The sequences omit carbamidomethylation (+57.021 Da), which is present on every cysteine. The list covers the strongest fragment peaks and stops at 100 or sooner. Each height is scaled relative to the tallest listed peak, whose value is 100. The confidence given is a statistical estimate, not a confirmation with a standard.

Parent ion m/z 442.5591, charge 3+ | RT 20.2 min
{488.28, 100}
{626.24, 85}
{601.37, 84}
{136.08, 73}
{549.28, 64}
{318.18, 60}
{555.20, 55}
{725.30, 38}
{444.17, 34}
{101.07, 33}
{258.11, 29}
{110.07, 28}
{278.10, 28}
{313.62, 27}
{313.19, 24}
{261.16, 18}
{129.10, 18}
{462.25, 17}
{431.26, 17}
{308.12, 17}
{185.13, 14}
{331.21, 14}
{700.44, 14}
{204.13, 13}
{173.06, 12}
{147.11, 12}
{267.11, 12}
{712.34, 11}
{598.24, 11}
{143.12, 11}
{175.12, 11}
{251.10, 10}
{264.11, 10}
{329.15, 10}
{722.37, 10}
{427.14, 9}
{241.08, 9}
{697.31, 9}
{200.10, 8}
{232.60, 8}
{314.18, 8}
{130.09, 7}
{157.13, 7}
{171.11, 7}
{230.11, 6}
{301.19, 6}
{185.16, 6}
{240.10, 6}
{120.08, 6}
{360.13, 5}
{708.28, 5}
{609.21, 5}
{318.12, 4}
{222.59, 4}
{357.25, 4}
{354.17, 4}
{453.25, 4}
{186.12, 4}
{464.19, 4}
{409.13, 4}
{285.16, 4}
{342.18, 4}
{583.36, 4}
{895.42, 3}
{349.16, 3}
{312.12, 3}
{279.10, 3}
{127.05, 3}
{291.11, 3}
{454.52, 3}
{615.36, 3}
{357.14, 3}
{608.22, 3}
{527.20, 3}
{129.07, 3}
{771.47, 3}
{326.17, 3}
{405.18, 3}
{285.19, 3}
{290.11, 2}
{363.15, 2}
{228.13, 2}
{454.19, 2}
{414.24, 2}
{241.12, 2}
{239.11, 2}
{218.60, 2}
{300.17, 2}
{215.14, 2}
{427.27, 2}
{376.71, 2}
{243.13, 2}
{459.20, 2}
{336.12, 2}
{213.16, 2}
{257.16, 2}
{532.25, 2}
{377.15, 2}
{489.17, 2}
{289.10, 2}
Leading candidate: HECQAVIGIGGGK
Confidence in the match: near certain
Other possibilities: none
Modifications: only the fixed ones | Calculated monoisotopic mass: 1324.6558 Da | Precursor mass error: -0.2 ppm | Matched intensity: 61% | From protein: Glycerol dehydrogenase (GPY51_23010, A0A6L9JRX2) | Taxon: Photorhabdus laumondii | Order taken from the database: H1-E2
Fragment assignments: 101.07 = imm. Q; 110.07 = imm. H; 129.10 = y1-H2O+; 130.09 = y1-NH3+; 143.12 = int. AV-CO; 147.11 = y1+; 171.11 = int. AV; 185.16 = int. VI-CO; 186.12 = y2-H2O+; 200.10 = int. QA; 204.13 = y2+; 213.16 = int. VI; 228.13 = int. GIG; 239.11 = a2+; 261.16 = y3+; 267.11 = b2+; 278.10 = b4++; 285.16 = int. GIGG; 289.10 = int. CQ; 300.17 = y4-H2O+; 301.19 = y7++; 313.62 = b5++; 318.18 = y4+; 360.13 = int. CQA; 363.15 = b6++; 409.13 = b3-H2O+; 414.24 = y5-NH3+; 427.14 = b3+; 431.26 = y5+; 459.20 = int. CQAV; 488.28 = y6+; 489.17 = int. ECQA; 527.20 = a4+; 555.20 = b4+; 598.24 = a5+; 601.37 = y7+; 608.22 = b5-H2O+; 609.21 = b5-NH3+; 626.24 = b5+; 697.31 = a6+; 700.44 = y8+; 708.28 = b6-NH3+; 725.30 = b6+; 771.47 = y9+; 895.42 = b8+

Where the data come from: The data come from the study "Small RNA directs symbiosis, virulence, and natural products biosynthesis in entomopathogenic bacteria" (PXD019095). Sample organism: Photorhabdus laumondii. Cell pellets lysed in deoxycholate buffer, reduced with TCEP, alkylated with chloroacetamide, trypsin digested, desalted on C18 spin columns; nanoLC C18 30 min gradient on Q Exactive Plus, label-free quantification. Protein cleavage by trypsin.